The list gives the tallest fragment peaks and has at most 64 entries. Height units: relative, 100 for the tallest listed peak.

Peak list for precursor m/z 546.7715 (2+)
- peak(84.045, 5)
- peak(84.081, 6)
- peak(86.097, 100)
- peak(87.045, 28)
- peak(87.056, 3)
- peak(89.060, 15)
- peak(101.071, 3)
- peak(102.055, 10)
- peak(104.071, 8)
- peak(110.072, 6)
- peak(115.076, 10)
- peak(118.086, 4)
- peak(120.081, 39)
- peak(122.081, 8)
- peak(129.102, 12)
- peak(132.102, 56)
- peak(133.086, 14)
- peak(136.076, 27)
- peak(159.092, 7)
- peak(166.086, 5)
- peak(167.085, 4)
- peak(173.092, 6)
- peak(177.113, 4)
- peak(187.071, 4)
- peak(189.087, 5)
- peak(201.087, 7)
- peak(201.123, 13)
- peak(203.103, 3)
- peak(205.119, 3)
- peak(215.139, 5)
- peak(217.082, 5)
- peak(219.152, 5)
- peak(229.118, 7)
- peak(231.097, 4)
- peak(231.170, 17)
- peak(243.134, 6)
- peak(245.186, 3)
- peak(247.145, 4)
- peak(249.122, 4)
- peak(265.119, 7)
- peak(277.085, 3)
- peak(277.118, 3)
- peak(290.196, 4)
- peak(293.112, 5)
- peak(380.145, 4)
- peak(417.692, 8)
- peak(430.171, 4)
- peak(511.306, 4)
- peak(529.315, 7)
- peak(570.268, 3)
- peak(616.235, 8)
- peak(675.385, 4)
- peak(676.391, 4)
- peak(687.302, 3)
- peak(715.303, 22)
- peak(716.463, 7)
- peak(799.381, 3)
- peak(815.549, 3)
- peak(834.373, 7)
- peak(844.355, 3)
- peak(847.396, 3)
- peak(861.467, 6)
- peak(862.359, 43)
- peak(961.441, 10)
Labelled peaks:
- 132.102: y1
- 231.170: y2
- 293.112: b2
- 430.171: b3
- 616.235: b5
- 715.303: b6
- 961.441: b8
- 844.355: b7-H2O
- 265.119: a2
- 187.071: int(GE)
- 201.123: int(EV-CO)
- 229.118: int(EV)
- 247.145: int(VF)
- 84.045: imm. E-H2O
- 86.097: imm. L/I
- 102.055: imm. E
- 110.072: imm. H
- 120.081: imm. F
- 136.076: imm. Y
Best hit: YEHGEVFVL
Estimated confidence: 99%
Monoisotopic mass: 1091.5288 Da | Backbone bonds with an ion: 6 of 8 | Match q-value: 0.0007 | Measured neutral mass: 1091.528 Da

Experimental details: This one is from Homo sapiens. Recorded for this sample: strain: HMy2.C1R transfected with HLA-B*40:02; material: B lymphoblastoid cells; extract: HLA class I-bound peptides (W6/32 immunoaffinity, acid elution). Peptides analyzed as is, no protease digest. Note that the data were acquired on Q Exactive with HCD fragmentation.